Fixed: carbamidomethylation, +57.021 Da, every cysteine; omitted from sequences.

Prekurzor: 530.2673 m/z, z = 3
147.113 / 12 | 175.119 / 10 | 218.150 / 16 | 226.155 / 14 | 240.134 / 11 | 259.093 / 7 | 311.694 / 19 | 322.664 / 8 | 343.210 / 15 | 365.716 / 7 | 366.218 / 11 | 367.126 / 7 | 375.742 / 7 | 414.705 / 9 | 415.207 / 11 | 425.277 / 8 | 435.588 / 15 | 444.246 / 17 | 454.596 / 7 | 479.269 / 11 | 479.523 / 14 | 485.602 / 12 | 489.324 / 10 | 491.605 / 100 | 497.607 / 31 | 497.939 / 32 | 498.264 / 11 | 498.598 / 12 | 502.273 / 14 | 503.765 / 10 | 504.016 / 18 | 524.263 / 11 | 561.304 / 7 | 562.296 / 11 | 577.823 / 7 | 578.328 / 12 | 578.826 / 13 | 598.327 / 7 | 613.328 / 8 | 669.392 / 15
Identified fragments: y1 = 175.12, y5²⁺ = 311.69, y6²⁺ = 375.74, y7²⁺ = 425.28, y8²⁺ = 489.32, p-H3PO4³⁺ = 497.61, p-H2O³⁺ = 524.26, p-H3PO4³⁺ 13C = 497.94
Candidate: EGS[+79.9663]EEKVKPPRPR [0.90]
Theoretical neutral mass: 1587.7770 Da | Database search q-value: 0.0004 | From protein: Band 4.1-like protein 1 (Epb41l1, Q9Z2H5) | Protein's organism: Mus musculus | Observed mass: 1587.780 Da

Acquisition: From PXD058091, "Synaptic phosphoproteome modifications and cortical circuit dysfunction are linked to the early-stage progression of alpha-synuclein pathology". The sample was taken from Mus musculus. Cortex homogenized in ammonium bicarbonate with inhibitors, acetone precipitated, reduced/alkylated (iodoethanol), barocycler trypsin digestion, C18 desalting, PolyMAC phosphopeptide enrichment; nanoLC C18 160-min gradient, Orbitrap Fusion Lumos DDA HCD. Conditions of this sample: strain: C57; material: sensorimotor cortex homogenate; treatment: monomeric alpha-synuclein (control); time: 3 months post-injection; extract: phosphopeptide enrichment (PolyMAC). Enzymatic digestion was performed using trypsin. Mass spectrometer: Orbitrap Fusion Lumos. Fragmentation method: HCD.